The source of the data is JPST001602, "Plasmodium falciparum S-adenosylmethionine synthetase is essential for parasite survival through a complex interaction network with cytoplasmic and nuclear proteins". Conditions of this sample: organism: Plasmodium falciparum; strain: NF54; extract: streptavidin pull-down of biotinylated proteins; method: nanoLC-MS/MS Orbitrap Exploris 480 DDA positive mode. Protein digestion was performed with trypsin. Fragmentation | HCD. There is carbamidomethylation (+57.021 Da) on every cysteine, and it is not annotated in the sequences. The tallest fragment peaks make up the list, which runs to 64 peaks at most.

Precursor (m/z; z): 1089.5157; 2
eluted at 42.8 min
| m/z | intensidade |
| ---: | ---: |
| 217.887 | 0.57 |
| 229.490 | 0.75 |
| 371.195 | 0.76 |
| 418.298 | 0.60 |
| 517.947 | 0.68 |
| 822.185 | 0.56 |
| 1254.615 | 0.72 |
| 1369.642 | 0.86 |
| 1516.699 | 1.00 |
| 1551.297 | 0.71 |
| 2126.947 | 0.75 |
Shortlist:
* QLEQYFDNFDQDFLSLR - high
Modifications: none
Formula: C99H140N24O32
Error: +4.7 ppm
Fragment matches:
- b3, 371.195
- y10, 1254.615
- y11, 1369.642
- y12, 1516.699